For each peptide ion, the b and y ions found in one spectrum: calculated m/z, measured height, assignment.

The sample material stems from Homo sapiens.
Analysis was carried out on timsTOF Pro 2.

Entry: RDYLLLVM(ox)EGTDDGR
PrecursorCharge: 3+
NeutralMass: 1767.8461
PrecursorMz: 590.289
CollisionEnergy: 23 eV
mz: [387.729,435.199,437.263,448.674,462.194,510.781,548.283,563.242,620.263,661.367,749.306,774.451,873.519,896.341,995.410,1020.555,1108.494]
intensity: [0.218,0.415,0.496,0.444,0.188,0.346,0.530,0.346,0.278,0.179,0.697,0.432,0.261,1.000,0.141,0.295,0.534]
label: ["b6²⁺","b3","b7²⁺","y8²⁺","y4","b8²⁺","b4","y5","y6","b5","y7","b6","b7","y8","y9","b8","y10"]

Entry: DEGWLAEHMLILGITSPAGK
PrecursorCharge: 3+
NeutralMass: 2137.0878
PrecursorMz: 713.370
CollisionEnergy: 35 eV
mz: [302.098,337.198,372.224,422.250,459.256,469.704,488.178,535.224,560.304,591.766,601.262,648.308,669.384,672.299,673.388,704.850,730.409,733.361,733.905,769.424,825.966,843.493,919.006,938.400,947.516,956.578,1069.441,1069.662,1182.525,1200.702,1295.609,1337.761,1408.693]
intensity: [0.296,0.545,0.569,0.332,0.443,0.561,0.273,0.360,0.846,0.320,0.198,0.399,0.364,0.186,0.648,0.387,0.751,0.277,0.213,0.213,1.000,0.348,0.221,0.051,0.692,0.364,0.245,0.202,0.126,0.217,0.257,0.233,0.277]
label: ["b3","y7²⁺","y4","y9²⁺","y5","b8²⁺","b4","b9²⁺","y6","b10²⁺","b5","b11²⁺","y13²⁺","b6","y7","b12²⁺","y8","b13²⁺","y14²⁺","y15²⁺","y16²⁺","y9","y17²⁺","b8","y18²⁺","y10","b9","y11","b10","y12","b11","y13","b12"]

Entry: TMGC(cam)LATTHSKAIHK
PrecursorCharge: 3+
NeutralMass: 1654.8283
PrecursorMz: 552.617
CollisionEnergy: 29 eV
mz: [233.095,284.172,450.148,468.293,487.215,511.791,547.309,596.388,603.851,683.420,683.867,712.377,755.369,777.898,820.479,921.526,1022.574,1093.611,1206.695]
intensity: [0.227,0.199,0.100,0.201,0.159,0.271,0.243,0.049,0.273,0.164,0.283,1.000,0.206,0.886,0.100,0.185,0.156,0.070,0.096]
label: ["b2","y2","b4","y4","b9²⁺","y9²⁺","y10²⁺","y5","y11²⁺","y6","y12²⁺","y13²⁺","b14²⁺","y14²⁺","y7","y8","y9","y10","y11"]

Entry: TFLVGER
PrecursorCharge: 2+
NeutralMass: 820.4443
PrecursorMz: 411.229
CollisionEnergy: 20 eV
mz: [249.123,361.183,362.207,460.251,461.276,518.297,573.336,720.404]
intensity: [0.414,0.314,0.219,0.337,0.104,0.152,1.000,0.206]
label: ["b2","y3","b3","y4","b4","b5","y5","y6"]

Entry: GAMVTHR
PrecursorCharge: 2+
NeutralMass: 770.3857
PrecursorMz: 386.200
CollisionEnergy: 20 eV
mz: [260.106,312.178,413.226,512.294,643.334]
intensity: [0.872,0.784,0.952,0.352,1.000]
label: ["b3","y2","y3","y4","y5"]

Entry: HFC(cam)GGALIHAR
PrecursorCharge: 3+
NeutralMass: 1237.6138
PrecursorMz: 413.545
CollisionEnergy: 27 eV
mz: [246.156,280.108,285.135,305.195,383.215,477.751,496.299,502.187,551.285,559.208,609.383,630.245,680.420,737.442,743.329,794.463,856.413,954.494]
intensity: [0.470,0.301,0.511,0.467,1.000,0.402,0.399,0.156,0.271,0.606,0.197,0.484,0.150,0.229,0.161,0.213,0.260,0.178]
label: ["y2","b5²⁺","b2","y5²⁺","y3","y9²⁺","y4","b4","y10²⁺","b5","y5","b6","y6","y7","b7","y8","b8","y9"]

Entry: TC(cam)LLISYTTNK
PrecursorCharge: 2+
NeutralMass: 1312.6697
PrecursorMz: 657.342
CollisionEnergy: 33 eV
mz: [261.156,262.086,362.203,375.170,463.251,488.254,601.338,626.314,688.370,713.346,826.430,851.433,939.515,1052.599]
intensity: [0.388,0.220,0.537,0.571,0.313,0.396,0.407,0.313,0.258,0.646,1.000,0.209,0.448,0.340]
label: ["y2","b2","y3","b3","y4","b4","b5","y5","b6","y6","y7","b7","y8","y9"]

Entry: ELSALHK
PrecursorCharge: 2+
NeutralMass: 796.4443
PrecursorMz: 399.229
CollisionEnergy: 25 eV
mz: [284.172,397.256,401.203,468.293,514.287,555.325,651.346]
intensity: [0.631,0.745,0.518,0.347,0.482,1.000,0.873]
label: ["y2","y3","b4","y4","b5","y5","b6"]

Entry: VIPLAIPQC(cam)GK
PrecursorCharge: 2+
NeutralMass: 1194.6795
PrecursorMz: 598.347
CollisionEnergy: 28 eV
mz: [364.165,494.334,589.276,607.418,702.360,773.397,832.529,886.482,983.534]
intensity: [0.494,0.490,0.996,0.535,0.555,0.486,0.041,0.318,1.000]
label: ["y3","b5","y5","b6","y6","y7","b8","y8","y9"]

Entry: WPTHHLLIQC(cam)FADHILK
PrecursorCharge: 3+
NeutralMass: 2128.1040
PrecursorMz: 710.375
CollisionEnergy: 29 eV
mz: [499.782,566.284,622.826,643.827,696.404,772.389,810.393,843.472,872.969,885.473,923.493,972.020,992.007,998.557,1003.503,1131.562]
intensity: [0.281,0.437,0.396,0.374,0.267,0.408,0.319,0.422,0.305,0.319,0.388,0.399,1.000,0.207,0.187,0.161]
label: ["b8²⁺","y9²⁺","y10²⁺","b10²⁺","y6","b6","b13²⁺","y7","y14²⁺","b7","y15²⁺","y16²⁺","b16²⁺","b8","y8","y9"]

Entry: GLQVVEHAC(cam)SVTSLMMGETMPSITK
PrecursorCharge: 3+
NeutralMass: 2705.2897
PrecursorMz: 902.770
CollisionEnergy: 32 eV
mz: [248.160,448.277,545.329,590.793,641.316,676.370,684.832,713.343,741.375,763.867,777.417,806.895,872.415,900.926,906.460,963.482,965.447,972.451,994.477,1015.971,1081.491,1094.522,1173.533,1180.578,1225.562,1230.076,1280.599,1281.626,1481.742,1526.726]
intensity: [0.371,0.265,1.000,0.395,0.333,0.398,0.166,0.301,0.593,0.448,0.253,0.385,0.292,0.321,0.470,0.542,0.361,0.113,0.243,0.352,0.361,0.241,0.224,0.277,0.243,0.374,0.253,0.137,0.239,0.164]
label: ["y2","y4","y5","b11²⁺","b12²⁺","y6","b13²⁺","y13²⁺","b14²⁺","y14²⁺","y7","b15²⁺","b16²⁺","b17²⁺","y8","y9","b18²⁺","y18²⁺","b9","b19²⁺","b20²⁺","y10","b22²⁺","b11","y11","b23²⁺","b24²⁺","b12","b14","y14"]

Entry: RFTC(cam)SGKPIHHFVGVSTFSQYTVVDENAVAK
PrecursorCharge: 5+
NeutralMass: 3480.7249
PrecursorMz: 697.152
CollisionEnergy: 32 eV
mz: [388.255,631.341,709.309,746.368,845.436,1045.552]
intensity: [1.000,0.374,0.772,0.797,0.463,0.455]
label: ["y4","y6","b6","y7","y8","y10"]

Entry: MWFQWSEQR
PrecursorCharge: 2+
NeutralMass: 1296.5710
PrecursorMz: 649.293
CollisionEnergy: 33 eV
mz: [303.178,318.127,432.220,465.195,519.252,593.254,705.331,779.333,833.390,980.458,1166.538]
intensity: [0.227,0.350,0.282,0.245,0.345,0.227,1.000,0.336,0.805,0.345,0.259]
label: ["y2","b2","y3","b3","y4","b4","y5","b5","y6","y7","y8"]

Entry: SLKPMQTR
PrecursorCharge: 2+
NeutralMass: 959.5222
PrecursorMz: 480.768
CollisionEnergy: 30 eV
mz: [276.167,329.218,404.225,535.266,632.318,760.413,873.497]
intensity: [0.222,0.205,0.187,0.111,1.000,0.465,0.246]
label: ["y2","b3","y3","y4","y5","y6","y7"]